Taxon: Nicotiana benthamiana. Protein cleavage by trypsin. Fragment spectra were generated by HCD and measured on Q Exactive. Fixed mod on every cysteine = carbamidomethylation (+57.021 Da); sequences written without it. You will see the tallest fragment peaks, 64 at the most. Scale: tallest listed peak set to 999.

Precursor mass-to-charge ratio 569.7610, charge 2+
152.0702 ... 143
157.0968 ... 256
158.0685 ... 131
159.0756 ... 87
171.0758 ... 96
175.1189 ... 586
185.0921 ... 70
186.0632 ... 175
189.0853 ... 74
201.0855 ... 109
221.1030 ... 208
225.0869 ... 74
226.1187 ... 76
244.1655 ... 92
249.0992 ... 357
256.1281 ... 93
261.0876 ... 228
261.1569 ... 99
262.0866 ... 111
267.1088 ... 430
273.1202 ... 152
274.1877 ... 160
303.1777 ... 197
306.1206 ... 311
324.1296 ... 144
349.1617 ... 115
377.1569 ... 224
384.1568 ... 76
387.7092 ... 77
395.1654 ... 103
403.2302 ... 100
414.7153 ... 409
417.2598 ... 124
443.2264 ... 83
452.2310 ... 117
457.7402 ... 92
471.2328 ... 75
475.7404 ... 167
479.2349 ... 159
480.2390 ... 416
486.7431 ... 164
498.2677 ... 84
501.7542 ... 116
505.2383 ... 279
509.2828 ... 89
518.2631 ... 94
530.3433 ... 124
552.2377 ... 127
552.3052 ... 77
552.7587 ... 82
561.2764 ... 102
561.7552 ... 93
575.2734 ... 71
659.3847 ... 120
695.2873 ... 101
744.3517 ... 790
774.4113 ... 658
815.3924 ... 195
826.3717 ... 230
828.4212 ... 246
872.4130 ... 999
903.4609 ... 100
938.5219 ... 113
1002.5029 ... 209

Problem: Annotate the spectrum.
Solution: {"y1": 175.1189, "int(GAP)": 226.1187, "b2-H2O": 249.0992, "b2": 267.1088, "y2": 274.1877, "b3-H2O": 306.1206, "b3": 324.1296, "b4-H2O": 377.1569, "b4": 395.1654, "y3": 403.2302, "y9²⁺": 505.2383, "y6": 744.3517, "y7": 815.3924, "y8": 872.4130}

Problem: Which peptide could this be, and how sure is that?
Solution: EHGAPEDEVR
Match confidence: confident

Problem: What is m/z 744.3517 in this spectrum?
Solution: The identity of the m/z 744.3517 peak is y6: the last 6 residues (PEDEVR), charge 1+.

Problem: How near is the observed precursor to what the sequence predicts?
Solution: By calculation the m/z is 569.7598, which means an error of +2.1 ppm.